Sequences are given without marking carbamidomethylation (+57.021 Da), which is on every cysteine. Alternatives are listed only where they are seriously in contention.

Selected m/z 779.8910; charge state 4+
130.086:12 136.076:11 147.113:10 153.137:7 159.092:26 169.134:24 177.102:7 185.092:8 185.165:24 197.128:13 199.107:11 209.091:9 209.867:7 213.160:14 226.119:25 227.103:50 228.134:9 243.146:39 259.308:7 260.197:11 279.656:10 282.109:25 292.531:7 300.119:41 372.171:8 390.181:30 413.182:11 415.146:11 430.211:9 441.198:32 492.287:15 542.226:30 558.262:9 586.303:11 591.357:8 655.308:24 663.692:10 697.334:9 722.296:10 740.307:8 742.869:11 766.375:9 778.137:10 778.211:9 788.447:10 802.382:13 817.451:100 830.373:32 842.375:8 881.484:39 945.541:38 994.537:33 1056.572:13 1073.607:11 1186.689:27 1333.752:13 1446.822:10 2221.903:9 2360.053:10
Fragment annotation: y1 147.113; y2 260.197; y4 492.287; y5 591.357; y7 817.451; y8 945.541; y9 1073.607; y10 1186.689; y11 1333.752; y12 1446.822; y13^2+ 788.447; y14^2+ 881.484; y16^2+ 994.537; b2 243.146; b3 390.181; b5 586.303; b7 830.373; y1-NH3 130.086; y9-NH3 1056.572; b2-NH3 226.119; b3-H2O 372.171; b6-H2O 697.334; b7-CH4SO 766.375; a7 802.382; int. PV-CO 169.134; int. PS 185.092; int. PV 197.128; int. PE-CO 199.107; int. PE-H2O 209.091; int. PE 227.103; int. DPS-H2O 282.109; int. DPS 300.119; int. PEW 413.182; int. DPSD 415.146; int. PVED 441.198; int. PEWE 542.226; int. PEVTM 558.262; int. PEWEL 655.308; immonium W 159.092
Ranked matches:
- NKM(ox)PVEDPSDPEWELFLQKPEVTMLK: 99%
Molecular formula: C140H218N32O44S2
Intensity explained: 81%
Bonds covered: 17 of 25
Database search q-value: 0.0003
Protein match: Lipoxygenase (KK1_021865, A0A151TMH0)
Species: Cajanus cajan
Precursor neutral mass: 3115.535 Da

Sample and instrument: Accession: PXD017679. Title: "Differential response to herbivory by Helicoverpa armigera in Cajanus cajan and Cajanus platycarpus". The sample under study is from Cajanus cajan. Experimental condition: material: leaf. The proteins had been digested by trypsin. The experiment used Q Exactive HF as its mass spectrometer.